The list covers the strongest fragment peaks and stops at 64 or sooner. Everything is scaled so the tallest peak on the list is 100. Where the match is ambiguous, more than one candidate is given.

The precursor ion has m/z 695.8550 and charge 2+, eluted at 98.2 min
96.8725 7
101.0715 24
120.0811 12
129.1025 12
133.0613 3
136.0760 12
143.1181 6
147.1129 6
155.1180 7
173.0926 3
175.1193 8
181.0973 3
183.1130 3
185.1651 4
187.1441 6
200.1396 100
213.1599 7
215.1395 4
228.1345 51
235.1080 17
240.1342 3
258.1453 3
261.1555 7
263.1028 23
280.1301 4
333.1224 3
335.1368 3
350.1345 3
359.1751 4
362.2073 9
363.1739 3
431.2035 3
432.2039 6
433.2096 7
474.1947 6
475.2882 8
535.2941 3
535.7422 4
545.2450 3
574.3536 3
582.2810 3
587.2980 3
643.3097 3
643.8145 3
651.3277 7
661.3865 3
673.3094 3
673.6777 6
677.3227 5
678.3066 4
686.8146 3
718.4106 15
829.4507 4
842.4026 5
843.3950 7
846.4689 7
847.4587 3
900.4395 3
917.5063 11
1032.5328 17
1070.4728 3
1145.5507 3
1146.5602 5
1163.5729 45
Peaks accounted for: y1 +K at 147.11, y2 +N at 261.16, y3 +T at 362.21, y4 +L at 475.29, y5 +V at 574.35, y6 +S at 661.39, y7 +G at 718.41, y8 +Q at 846.47, y9 +A at 917.51, y10 +D at 1032.53, y11 +M at 1163.57, b2 +(cam)-AV at 228.13, b3 +M at 359.18, b5 +DA at 545.25, y1-H2O at 129.10, a1 at 101.07, a2 at 200.14, int(VL-CO) at 185.17, int(LT-CO) at 187.14, int(VL) at 213.16, int(LT) at 215.14
Shortlist:
1. (cam)-AVMDAQGSVLTNK (0.60)

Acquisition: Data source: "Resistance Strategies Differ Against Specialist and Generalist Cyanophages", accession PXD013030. Conditions of this sample: organism: Synechococcus; treatment: cyanophage infection. Enzyme used for proteolysis: trypsin. Peptides were fragmented with HCD and the spectra were recorded on Q Exactive.